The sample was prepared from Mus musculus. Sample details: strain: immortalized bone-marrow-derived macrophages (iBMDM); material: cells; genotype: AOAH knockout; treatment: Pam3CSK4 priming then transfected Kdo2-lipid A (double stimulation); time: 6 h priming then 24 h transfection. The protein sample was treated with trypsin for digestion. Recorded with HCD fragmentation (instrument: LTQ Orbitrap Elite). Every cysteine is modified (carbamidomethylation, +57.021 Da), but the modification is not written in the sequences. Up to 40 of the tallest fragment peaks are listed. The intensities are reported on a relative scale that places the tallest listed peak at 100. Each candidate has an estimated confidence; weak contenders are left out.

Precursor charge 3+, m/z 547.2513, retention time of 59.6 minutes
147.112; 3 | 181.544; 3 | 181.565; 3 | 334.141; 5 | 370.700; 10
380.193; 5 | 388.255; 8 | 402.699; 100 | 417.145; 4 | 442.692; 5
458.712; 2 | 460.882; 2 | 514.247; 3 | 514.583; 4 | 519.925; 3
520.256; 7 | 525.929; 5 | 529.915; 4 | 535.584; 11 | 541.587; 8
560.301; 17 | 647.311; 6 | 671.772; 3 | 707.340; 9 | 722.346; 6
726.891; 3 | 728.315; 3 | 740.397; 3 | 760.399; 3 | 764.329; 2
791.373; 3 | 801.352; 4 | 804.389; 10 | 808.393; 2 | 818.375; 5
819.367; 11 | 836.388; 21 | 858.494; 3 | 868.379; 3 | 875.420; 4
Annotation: nothing assigned
Peptide: no reliable match
Observed mass: 1638.732 Da